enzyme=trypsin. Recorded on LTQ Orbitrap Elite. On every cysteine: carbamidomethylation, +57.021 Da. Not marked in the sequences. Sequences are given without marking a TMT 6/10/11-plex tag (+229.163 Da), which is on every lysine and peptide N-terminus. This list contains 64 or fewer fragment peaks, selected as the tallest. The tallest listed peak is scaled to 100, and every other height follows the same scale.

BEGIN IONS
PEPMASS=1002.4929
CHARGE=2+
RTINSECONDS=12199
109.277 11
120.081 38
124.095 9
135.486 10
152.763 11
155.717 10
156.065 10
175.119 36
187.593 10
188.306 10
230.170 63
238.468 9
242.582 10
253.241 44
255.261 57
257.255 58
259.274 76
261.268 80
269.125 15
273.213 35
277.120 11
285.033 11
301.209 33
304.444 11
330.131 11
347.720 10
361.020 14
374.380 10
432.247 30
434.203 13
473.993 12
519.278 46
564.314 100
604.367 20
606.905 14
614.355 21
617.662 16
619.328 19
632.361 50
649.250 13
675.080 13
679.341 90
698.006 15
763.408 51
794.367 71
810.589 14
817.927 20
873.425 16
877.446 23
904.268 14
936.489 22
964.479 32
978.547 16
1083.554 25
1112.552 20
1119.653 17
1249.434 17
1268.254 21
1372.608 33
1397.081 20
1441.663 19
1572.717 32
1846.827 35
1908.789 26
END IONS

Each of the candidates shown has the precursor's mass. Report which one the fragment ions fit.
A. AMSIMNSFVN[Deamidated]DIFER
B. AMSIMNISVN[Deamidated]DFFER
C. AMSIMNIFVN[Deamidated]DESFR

Answer: A (AMSIMNSFVN[Deamidated]DIFER). Compare the matched b and y ions: 13 for A, 9 for B and 10 for C.

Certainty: 99%
Ions assigned: y4 = 564.314, y5 = 679.341, y6 = 794.367, cleaved tag = 230.170, b5 = 763.408, b4 = 632.361, b3 = 519.278, imm F = 120.081, y1 = 175.119, a1 = 273.213, y11 = 1372.608, b1 = 301.209, b7 = 964.479, y13 = 1572.717, b2 = 432.247, b6 = 877.446, a7 = 936.489, b4-H2O = 614.355, a4 = 604.367, y3-NH3 = 434.203, int. VN[Deamidated]D = 330.131, int. FE = 277.120